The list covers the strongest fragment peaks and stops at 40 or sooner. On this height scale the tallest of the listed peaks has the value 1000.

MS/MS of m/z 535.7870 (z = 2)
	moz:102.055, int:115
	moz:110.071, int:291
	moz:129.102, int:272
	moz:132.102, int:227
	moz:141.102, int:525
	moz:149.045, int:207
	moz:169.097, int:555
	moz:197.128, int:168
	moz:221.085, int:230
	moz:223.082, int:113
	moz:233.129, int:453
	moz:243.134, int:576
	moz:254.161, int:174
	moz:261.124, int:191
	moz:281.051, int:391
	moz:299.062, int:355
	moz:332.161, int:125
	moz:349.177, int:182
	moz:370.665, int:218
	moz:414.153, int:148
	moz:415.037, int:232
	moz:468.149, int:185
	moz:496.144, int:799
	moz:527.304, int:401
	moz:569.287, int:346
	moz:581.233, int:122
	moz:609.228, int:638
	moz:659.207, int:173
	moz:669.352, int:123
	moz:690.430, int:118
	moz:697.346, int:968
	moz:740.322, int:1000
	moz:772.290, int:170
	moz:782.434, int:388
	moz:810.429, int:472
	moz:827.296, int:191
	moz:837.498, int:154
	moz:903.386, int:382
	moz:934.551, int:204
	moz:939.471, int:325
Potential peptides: {"RPSPMQLEL": 0.99}
Modified residues: none
Chemical formula: C46H79N13O14S
Error: +0.4 ppm
Share of listed intensity explained: 30%
Cleavages seen: 5 of 8
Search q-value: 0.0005
Taxon: Homo sapiens
Order not fixed by the main ion series: R1-P2, S3-M5
Interpreted peaks:
	moz:102.055, int:115, assignment:immonium E
	moz:110.071, int:291, assignment:?
	moz:129.102, int:272, assignment:?
	moz:132.102, int:227, assignment:y1
	moz:141.102, int:525, assignment:?
	moz:149.045, int:207, assignment:?
	moz:169.097, int:555, assignment:?
	moz:197.128, int:168, assignment:?
	moz:221.085, int:230, assignment:?
	moz:223.082, int:113, assignment:?
	moz:233.129, int:453, assignment:?
	moz:243.134, int:576, assignment:y2-H2O
	moz:254.161, int:174, assignment:b2
	moz:261.124, int:191, assignment:?
	moz:281.051, int:391, assignment:?
	moz:299.062, int:355, assignment:?
	moz:332.161, int:125, assignment:?
	moz:349.177, int:182, assignment:b6^2
	moz:370.665, int:218, assignment:?
	moz:414.153, int:148, assignment:?
	moz:415.037, int:232, assignment:?
	moz:468.149, int:185, assignment:?
	moz:496.144, int:799, assignment:?
	moz:527.304, int:401, assignment:?
	moz:569.287, int:346, assignment:b5
	moz:581.233, int:122, assignment:?
	moz:609.228, int:638, assignment:?
	moz:659.207, int:173, assignment:?
	moz:669.352, int:123, assignment:a6
	moz:690.430, int:118, assignment:?
	moz:697.346, int:968, assignment:b6
	moz:740.322, int:1000, assignment:?
	moz:772.290, int:170, assignment:?
	moz:782.434, int:388, assignment:a7
	moz:810.429, int:472, assignment:b7
	moz:827.296, int:191, assignment:?
	moz:837.498, int:154, assignment:?
	moz:903.386, int:382, assignment:?
	moz:934.551, int:204, assignment:?
	moz:939.471, int:325, assignment:b8

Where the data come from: The sample originates from Homo sapiens. Sample conditions: clinical group: metastatic ovarian cancer; extract: HLA class I immunopeptidome. Which protease was used? None; the peptides were measured undigested. Acquisition: HCD on Orbitrap Eclipse.